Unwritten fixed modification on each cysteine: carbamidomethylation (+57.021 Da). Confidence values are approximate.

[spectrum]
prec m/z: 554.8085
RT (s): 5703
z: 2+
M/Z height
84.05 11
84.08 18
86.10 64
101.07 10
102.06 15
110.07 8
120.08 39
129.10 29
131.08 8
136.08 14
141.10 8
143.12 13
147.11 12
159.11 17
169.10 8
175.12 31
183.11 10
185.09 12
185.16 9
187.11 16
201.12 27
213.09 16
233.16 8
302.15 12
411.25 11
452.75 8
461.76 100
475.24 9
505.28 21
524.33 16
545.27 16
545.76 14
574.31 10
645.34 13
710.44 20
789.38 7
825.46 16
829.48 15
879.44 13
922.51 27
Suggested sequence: VSPDSVLHVR - 99%
Modifications: none | Monoisotopic mass: 1107.6037 Da | Bonds covered: 6 of 9 | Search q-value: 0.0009 | Observed mass: 1107.602 Da | Peptide ends: one end was not made by the enzyme
Fragment annotation: y(8)(2+) = 461.76 | immonium L/I = 86.10 | y(1) = 175.12 | y(8) = 922.51 | y(9)(2+) = 505.28 | a(2) = 159.11 | b(2) = 187.11 | y(7) = 825.46 | int PD = 213.09 | y(4) = 524.33 | int SP = 185.09 | y(3) = 411.25 | y(8)-H2O(2+) = 452.75 | b(2)-H2O = 169.10 | immonium H = 110.07

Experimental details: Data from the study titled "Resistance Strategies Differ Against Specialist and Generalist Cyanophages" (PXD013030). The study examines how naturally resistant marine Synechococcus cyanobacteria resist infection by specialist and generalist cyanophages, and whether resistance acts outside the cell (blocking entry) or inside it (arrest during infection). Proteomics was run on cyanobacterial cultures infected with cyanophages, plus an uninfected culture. Sample details: organism: Synechococcus; treatment: cyanophage infection. Digestion of the proteins employed trypsin. Instrument used: Q Exactive. Fragmentation used: HCD.